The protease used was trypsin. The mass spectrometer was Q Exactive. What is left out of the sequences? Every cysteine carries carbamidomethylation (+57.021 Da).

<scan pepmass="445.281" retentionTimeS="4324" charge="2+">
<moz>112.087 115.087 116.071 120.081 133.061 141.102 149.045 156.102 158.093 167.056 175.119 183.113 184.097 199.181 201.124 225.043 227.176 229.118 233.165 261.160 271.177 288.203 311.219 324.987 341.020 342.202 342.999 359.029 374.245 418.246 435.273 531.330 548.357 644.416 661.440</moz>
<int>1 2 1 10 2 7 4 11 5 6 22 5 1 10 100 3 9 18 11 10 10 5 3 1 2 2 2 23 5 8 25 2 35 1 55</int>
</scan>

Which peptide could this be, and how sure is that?
DILLFLR
Probability: 99%
Alternatives: n/a

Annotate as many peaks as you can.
[(175.119, "y1"), (288.203, "y2"), (435.273, "y3"), (548.357, "y4"), (661.440, "y5"), (229.118, "b2"), (342.202, "b3"), (158.093, "y1-NH3"), (271.177, "y2-NH3"), (418.246, "y3-NH3"), (531.330, "y4-NH3"), (644.416, "y5-NH3"), (201.124, "a2"), (199.181, "IL-CO internal"), (227.176, "IL internal"), (233.165, "LF-CO internal"), (261.160, "LF internal"), (374.245, "LLF internal"), (112.087, "R-NH3 immonium"), (120.081, "F immonium")]

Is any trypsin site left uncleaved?
No.